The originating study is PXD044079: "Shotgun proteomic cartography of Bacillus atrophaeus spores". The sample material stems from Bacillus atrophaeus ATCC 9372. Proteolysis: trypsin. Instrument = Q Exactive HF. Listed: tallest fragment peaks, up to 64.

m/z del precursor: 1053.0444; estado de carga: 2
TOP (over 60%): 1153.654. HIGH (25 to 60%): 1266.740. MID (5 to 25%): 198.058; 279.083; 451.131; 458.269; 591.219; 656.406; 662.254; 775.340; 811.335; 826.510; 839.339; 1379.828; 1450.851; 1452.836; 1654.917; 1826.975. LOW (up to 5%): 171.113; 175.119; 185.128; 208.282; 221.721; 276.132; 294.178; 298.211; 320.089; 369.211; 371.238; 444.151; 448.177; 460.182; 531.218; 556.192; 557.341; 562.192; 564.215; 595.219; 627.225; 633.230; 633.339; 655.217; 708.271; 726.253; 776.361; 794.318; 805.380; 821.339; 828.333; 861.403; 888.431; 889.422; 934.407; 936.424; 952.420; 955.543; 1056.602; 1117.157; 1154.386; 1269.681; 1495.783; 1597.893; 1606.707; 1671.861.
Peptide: MM[Oxidation]GDGFAILPTEGIVVSPVR
Estimated probability: 50%
Other contenders: M[Oxidation]MGDGFAILPTEGIVVSPVR, 50%
Localization is not certain.
Protein match: PTS system glucose-specific transporter subunit IICBA (BATR1942_04710, A0ABM5LVL4) | Residues: 575-594 | Taxon: Bacillus atrophaeus | Measured neutral mass: 2104.074 Da
Identified fragments (first sequence): y1 175.119, y3 371.238, y4 458.269, y5 557.341, y6 656.406, y8 826.510, y9 955.543, y10 1056.602, y11 1153.654, y12 1266.740, y13 1379.828, y14 1450.851, y18 1826.975, b2 279.083, b4 451.131, b6 655.217, b7 726.253, b8 839.339, b9 952.420, b5-CH4SO 444.151, b6-CH4SO 591.219, b7-CH4SO 662.254, b8-CH4SO 775.340, b8-H2O 821.339, b9-CH4SO 888.431, b9-H2O 934.407, a6 627.225, internal GI 171.113, internal AI 185.128, internal GFA 276.132, internal AIL 298.211, internal M[Oxidation]GD 320.089